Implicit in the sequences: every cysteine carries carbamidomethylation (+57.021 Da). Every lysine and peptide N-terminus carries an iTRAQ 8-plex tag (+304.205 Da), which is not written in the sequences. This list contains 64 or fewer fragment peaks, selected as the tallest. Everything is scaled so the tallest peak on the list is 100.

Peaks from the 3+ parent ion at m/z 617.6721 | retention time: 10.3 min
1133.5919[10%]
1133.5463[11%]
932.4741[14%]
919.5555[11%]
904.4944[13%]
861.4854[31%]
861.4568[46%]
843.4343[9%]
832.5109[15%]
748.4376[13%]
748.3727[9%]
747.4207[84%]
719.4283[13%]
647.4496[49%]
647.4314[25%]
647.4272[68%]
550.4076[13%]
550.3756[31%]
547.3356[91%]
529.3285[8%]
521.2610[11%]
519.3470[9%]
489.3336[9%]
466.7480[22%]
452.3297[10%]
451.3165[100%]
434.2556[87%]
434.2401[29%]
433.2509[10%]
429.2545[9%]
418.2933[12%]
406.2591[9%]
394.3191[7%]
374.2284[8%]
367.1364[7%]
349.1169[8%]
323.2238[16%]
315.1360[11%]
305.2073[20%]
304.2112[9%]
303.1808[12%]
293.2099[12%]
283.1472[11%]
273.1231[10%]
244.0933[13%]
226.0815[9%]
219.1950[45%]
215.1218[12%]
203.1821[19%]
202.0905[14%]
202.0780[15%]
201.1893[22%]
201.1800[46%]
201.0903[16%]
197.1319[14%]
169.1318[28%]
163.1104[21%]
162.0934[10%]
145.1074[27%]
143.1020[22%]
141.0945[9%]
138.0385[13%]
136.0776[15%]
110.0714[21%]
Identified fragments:
y1: 451.3165
y2: 550.3756
y3: 647.4314
y6: 832.5109
y7: 919.5555
b1: 434.2556
b2: 547.3356
b4: 747.4207
b5: 861.4568
b9: 1133.5919
b2-H2O: 529.3285
a1: 406.2591
a2: 519.3470
Proposed sequence: ELAENASGGAPVK
Est. probability: 99%
PTMs: only the fixed ones
Calculated monoisotopic mass: 1850.0359 Da
Mass error: -22.4 ppm
Matched intensity: 38%
Bonds covered: 10 of 12
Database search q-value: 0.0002
Observed mass: 1849.994 Da
Order not fixed by the main ion series: A3-E4

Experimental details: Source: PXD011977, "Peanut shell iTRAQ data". This one is from Arachis hypogaea. Experimental condition: run type: fraction series; material: shell; extract: high-pH reversed-phase peptide fraction; itraq channels: mixed treatment conditions. The proteins underwent trypsin digestion. Analysis was carried out on TripleTOF 5600.